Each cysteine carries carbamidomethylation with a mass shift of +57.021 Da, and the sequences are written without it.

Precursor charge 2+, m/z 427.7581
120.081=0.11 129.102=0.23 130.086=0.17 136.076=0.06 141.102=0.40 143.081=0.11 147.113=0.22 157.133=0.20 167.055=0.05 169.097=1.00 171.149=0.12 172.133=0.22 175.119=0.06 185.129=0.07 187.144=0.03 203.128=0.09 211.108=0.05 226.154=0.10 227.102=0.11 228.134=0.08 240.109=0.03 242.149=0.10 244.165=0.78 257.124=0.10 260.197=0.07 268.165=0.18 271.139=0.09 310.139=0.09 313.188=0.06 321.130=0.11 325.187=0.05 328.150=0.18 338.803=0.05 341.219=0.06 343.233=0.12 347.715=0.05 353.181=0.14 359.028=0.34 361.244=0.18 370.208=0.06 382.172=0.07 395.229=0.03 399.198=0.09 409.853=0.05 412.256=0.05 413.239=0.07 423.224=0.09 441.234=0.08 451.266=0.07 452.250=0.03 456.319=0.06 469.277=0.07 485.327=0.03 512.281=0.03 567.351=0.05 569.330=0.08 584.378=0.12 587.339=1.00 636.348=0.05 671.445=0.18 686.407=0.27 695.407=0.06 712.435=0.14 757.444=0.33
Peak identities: 129.102: y1-H2O, 130.086: y1-NH3, 143.081: b1, 147.113: y1, 226.154: y2-H2O, 244.165: y2, 271.139: b2, 341.219: int(QLV), 343.233: y3, 370.208: int(QQL), 382.172: b3-NH3, 399.198: b3, 456.319: y4, 469.277: int(QQLV), 512.281: b4, 567.351: y5-NH3, 584.378: y5, 695.407: y6-NH3, 712.435: y6
Interpretation: (+43.01)-VQQLVPK (0.90)
Modifications: carbamylation on the N-terminus; Theoretical neutral mass: 853.5022 Da; Mass error: -0.6 ppm; Matched intensity: 28%; Bond coverage: 6 of 6; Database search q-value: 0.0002; Species: Homo sapiens; Measured neutral mass: 853.502 Da

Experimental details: The material is from Homo sapiens. Sample conditions: strain: LX-2; material: hepatic stellate cells (live-cell labeling); comparison: 10 µM DP-PT probe versus no-probe control. Digestion enzyme: trypsin. Which instrument and fragmentation? Q Exactive and HCD.